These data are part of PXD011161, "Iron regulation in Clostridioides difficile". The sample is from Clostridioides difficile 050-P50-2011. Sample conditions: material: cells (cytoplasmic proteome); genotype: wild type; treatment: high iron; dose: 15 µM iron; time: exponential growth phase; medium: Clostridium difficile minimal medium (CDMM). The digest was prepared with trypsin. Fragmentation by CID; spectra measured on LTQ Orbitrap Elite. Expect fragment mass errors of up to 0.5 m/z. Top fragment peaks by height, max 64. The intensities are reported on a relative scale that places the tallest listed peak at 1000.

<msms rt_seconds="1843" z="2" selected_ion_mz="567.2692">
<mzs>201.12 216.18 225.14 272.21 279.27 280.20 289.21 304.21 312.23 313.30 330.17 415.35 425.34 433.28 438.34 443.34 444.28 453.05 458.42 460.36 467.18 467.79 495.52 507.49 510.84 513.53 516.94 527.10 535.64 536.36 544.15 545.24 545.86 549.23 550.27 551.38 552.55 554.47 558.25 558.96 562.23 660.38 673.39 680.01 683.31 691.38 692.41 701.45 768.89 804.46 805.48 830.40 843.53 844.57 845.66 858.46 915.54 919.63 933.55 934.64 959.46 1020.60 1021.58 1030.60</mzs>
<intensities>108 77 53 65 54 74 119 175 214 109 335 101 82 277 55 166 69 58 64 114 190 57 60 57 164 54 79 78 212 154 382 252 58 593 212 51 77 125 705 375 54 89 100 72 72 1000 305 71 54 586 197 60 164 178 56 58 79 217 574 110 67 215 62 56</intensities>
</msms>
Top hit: LSELEEEER [very strong]
Elemental formula: C46H76N12O21
Monoisotopic mass: 1132.5248 Da
Matched intensity: 55%
Precursor neutral mass: 1132.524 Da
What each peak is: 304.21 = y2; 433.28 = y3; 562.23 = y4; 691.38 = y5; 804.46 = y6; 933.55 = y7; 1020.60 = y8; 510.84 = y8^2+; 201.12 = b2; 330.17 = b3; 443.34 = b4; 701.45 = b6; 830.40 = b7; 959.46 = b8; 915.54 = y7-H2O; 312.23 = b3-H2O; 425.34 = b4-H2O; 683.31 = b6-H2O; 415.35 = a4 or y3-H2O; 673.39 = y5-H2O or a6; 558.25 = prec-H2O^2+; 444.28 = b4 13C; 692.41 = y5 13C; 805.48 = y6 13C; 934.64 = y7 13C; 1021.58 = y8 13C